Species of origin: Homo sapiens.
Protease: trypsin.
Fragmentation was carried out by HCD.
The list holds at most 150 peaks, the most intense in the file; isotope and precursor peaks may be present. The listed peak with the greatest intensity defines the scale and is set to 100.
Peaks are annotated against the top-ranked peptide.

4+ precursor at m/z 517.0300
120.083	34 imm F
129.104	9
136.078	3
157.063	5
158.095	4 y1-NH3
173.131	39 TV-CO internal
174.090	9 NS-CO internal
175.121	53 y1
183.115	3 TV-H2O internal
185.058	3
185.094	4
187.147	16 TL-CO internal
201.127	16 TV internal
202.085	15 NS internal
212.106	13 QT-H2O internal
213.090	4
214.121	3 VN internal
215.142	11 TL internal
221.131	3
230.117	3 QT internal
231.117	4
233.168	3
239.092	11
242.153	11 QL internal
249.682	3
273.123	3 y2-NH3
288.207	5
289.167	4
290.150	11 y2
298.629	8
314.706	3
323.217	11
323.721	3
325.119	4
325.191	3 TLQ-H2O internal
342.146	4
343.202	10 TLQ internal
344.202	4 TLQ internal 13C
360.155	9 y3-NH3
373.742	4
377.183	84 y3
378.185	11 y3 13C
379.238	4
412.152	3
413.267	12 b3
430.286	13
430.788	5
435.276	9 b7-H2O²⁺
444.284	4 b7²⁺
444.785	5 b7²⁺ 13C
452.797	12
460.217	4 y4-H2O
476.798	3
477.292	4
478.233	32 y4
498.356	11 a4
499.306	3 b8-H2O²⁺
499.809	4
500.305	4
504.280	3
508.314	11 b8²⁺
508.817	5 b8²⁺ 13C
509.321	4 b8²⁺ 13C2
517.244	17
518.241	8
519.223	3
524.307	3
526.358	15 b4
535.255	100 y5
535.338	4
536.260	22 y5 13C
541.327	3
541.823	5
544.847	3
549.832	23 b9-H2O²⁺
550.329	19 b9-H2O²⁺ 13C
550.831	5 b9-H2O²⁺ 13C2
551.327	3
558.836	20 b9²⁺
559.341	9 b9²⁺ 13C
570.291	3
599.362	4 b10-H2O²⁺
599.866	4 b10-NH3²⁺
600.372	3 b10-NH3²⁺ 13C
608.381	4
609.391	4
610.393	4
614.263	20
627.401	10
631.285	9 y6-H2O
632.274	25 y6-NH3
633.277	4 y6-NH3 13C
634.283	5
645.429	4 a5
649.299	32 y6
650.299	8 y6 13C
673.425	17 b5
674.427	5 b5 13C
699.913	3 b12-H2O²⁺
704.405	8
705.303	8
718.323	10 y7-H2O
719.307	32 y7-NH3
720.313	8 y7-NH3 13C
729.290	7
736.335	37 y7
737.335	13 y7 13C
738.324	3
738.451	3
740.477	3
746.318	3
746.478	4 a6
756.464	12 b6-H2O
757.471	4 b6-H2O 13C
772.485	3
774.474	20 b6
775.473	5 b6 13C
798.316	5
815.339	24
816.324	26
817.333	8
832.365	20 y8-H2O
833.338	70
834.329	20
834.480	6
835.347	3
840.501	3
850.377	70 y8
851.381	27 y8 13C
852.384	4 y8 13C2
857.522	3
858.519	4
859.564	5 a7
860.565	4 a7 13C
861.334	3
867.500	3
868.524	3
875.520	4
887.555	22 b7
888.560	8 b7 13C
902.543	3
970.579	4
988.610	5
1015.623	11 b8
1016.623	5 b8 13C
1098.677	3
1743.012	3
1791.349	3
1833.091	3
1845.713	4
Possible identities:
* RKQLFTLQTVNSNGTSDR - near certain, 99%
Calculated monoisotopic mass: 2064.0712 Da; Precursor error: +9.5 ppm; Intensity explained: 69%; Source protein: Ubiquitin carboxyl-terminal hydrolase 11 (USP11, P51784); Position in protein: 713-730; Taxon: Homo sapiens